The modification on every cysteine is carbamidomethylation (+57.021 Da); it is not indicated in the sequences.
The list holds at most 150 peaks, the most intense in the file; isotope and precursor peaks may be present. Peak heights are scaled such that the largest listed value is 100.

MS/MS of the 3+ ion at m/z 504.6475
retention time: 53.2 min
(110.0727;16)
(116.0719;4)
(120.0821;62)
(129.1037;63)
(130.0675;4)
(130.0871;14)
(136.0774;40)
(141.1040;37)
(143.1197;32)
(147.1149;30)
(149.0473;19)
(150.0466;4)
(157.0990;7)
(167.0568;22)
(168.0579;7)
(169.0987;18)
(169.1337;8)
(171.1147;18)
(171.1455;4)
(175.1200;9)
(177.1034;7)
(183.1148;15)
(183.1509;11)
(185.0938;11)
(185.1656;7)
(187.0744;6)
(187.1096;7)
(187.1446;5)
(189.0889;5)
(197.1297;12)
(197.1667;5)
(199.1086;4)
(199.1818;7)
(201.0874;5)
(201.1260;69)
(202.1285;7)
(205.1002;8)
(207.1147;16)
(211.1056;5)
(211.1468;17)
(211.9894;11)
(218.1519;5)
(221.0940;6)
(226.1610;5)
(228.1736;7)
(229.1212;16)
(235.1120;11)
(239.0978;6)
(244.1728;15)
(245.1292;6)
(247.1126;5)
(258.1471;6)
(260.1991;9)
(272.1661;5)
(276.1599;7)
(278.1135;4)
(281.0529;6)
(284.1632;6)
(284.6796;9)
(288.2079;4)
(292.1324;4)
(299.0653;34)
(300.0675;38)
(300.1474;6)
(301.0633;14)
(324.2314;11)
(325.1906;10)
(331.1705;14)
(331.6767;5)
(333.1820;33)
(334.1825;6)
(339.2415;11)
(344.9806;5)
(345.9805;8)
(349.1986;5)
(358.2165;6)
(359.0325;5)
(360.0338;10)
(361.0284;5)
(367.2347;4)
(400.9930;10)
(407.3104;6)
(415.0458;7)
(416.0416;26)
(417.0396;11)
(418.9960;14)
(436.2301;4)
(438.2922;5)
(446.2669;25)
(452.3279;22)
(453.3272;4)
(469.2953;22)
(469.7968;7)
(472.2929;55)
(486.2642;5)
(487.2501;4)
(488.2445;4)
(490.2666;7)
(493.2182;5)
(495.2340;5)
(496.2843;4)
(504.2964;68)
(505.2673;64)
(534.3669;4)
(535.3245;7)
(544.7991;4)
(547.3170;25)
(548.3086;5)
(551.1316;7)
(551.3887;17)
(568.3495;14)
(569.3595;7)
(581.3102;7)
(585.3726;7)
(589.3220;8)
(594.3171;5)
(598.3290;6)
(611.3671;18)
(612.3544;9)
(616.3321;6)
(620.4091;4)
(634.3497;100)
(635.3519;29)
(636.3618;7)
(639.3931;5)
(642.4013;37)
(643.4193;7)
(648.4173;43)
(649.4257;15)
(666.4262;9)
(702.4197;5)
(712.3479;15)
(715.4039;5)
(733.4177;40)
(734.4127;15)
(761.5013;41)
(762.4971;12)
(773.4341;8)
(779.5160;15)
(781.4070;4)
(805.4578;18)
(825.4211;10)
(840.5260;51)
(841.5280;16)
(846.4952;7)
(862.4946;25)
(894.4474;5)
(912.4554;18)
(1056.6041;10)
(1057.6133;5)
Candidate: EVVKPLLVSTLGEK
Match confidence: very strong, 99%
Next best: n/a
Monoisotopic mass: 1510.8970 Da | Matched intensity: 33% | Source protein: Methyl-CpG-binding protein 2 (MECP2, P51608) | Organism: Homo sapiens
Peak labels: 634.3497 is y6+ | 201.1260 is a2+ | 129.1037 is y1-H2O+ | 648.4173 is b6-H2O+ | 761.5013 is b7-H2O+ | 733.4177 is y7+ | 642.4013 is y12++ | 333.1820 is y3+ | 147.1149 is y1+ | 635.3519 is y6+ isotope | 446.2669 is y4+ | 547.3170 is y5+ | 452.3279 is KPLL internal | 229.1212 is b2+ | 779.5160 is b7+ | 649.4257 is b6-H2O+ isotope | 130.0871 is y1-NH3+ | 324.2314 is PLL internal | 339.2415 is KPL internal | 666.4262 is b6+ | 846.4952 is y8+ | 276.1599 is y2+ | 202.1285 is a2+ isotope | 535.3245 is b5-H2O+ | 258.1471 is y2-H2O+ | 334.1825 is y3+ isotope | 616.3321 is y6-H2O+ | 272.1661 is TLG internal | 715.4039 is y7-H2O+ | 130.0675 is y2-NH3++ | 453.3272 is KPLL internal isotope

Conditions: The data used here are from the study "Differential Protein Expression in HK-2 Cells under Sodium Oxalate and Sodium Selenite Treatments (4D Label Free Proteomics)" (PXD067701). The sample was taken from Homo sapiens. Experimental condition: strain: HK-2; material: cells; treatment: sodium oxalate. Peptides were produced with trypsin as the protease. The instrument in this experiment was Q Exactive; ions were fragmented by HCD.